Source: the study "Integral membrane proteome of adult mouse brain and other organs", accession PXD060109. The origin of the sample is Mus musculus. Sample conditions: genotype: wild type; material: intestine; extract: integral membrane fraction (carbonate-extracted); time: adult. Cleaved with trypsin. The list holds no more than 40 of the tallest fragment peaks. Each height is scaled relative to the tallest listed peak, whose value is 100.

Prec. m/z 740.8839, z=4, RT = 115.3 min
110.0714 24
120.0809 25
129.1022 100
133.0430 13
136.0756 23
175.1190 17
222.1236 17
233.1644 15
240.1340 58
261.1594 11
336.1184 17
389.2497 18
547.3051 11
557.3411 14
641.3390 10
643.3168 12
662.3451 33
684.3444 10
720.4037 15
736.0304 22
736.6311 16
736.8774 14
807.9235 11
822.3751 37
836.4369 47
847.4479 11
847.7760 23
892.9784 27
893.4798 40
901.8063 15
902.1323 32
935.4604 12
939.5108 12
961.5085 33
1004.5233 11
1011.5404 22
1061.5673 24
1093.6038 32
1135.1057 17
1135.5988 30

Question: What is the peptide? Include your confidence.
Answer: EKYGDVFTVHLGPRPVVMLC(cam)GTDTIR [0.99]

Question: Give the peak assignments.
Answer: y1 at 175.1190; y3 at 389.2497; y6 at 662.3451; y7 at 822.3751; y8 at 935.4604; y14(2+) at 807.9235; y15(2+) at 836.4369; y16(2+) at 892.9784; y17(2+) at 961.5085; y17(3+) at 641.3390; y19(2+) at 1061.5673; y20(2+) at 1135.1057; y23(3+) at 847.4479; y24(3+) at 901.8063; b2-18 at 240.1340; b17-17(2+) at 939.5108; b18-18(2+) at 1004.5233; p-17(4+) at 736.6311; internal YGD at 336.1184; imm H at 110.0714; imm F at 120.0809; imm C(cam) at 133.0430; imm Y at 136.0756; p-17(4+)+i at 736.8774; y23(3+)+i at 847.7760; y16(2+)+i at 893.4798; y20(2+)+i at 1135.5988

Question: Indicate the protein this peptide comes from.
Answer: Cytochrome P450 2B10 (Cyp2b10, P12791), residues 60 to 85 (shared; other genes: 1).

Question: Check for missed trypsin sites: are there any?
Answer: 1, namely after K2.